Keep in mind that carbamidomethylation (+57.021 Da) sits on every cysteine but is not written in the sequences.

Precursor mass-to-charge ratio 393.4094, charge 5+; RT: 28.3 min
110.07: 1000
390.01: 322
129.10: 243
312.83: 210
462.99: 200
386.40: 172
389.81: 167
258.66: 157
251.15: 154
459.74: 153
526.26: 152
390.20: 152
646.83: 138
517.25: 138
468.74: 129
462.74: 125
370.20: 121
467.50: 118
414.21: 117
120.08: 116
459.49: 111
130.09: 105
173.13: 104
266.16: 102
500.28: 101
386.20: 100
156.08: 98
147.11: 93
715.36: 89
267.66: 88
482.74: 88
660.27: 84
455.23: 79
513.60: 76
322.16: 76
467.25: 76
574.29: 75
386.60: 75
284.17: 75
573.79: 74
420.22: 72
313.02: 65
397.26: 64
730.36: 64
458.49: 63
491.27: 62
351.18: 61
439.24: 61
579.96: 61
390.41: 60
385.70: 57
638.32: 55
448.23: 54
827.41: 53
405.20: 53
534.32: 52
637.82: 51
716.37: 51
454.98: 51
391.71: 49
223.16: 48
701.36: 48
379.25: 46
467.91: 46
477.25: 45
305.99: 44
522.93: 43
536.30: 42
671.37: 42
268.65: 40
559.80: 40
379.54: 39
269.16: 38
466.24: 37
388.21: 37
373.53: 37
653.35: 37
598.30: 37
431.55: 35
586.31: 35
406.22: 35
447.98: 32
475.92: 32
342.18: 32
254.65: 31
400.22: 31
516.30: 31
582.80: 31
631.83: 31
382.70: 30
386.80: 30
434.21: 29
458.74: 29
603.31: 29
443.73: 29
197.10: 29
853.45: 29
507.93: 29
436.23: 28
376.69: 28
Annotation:
110.07 → imm. H
120.08 → imm. F
129.10 → y1-18
130.09 → y1-17
147.11 → y1
223.16 → int(HL-28)
251.15 → int(HL)
266.16 → y2-18
267.66 → y4^2
268.65 → b5^2
284.17 → y2
322.16 → b9^3
342.18 → b6^2
351.18 → b10^3
376.69 → b7-18^2
379.25 → y3-18
379.54 → y9^3
385.70 → b7^2
388.21 → int(HHL)
389.81 → parent-18^5
390.01 → parent-17^5
390.20 → parent-17^5 13C
390.41 → parent-17^5 13C2
391.71 → y6-17^2
397.26 → y3
400.22 → y6^2
405.20 → b8-18^2
414.21 → b8^2
431.55 → b12^3
439.24 → int(GRPQ)
466.24 → int(HSIQ)
477.25 → b13^3
482.74 → b9^2
491.27 → y8-18^2
500.28 → y8^2
516.30 → y4-18
517.25 → b10-18^2
522.93 → b14^3
526.26 → b10^2
534.32 → y4
536.30 → b5
559.80 → y9-18^2
573.79 → b11-18^2
574.29 → b11-17^2
582.80 → b11^2
631.83 → y11-18^2
637.82 → b12-18^2
638.32 → b12-17^2
646.83 → b12^2
671.37 → y5
715.36 → b13^2
827.41 → b8
Putative peptide: PGRPQFSGHSIQHHLHK [99%]
Modifications: none
Molecular formula: C87H131N31O22
Intensity explained: 60%
Bond coverage: 12 of 16
Protein: Electron transfer flavoprotein beta subunit lysine methyltransferase (ETFBKMT, Q8IXQ9)
Position in protein: 219-235
Taxon: Homo sapiens
Residues the ladder does not order: P1-Q5

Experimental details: Species of origin: Homo sapiens. For these spectra the fragmentation method was HCD.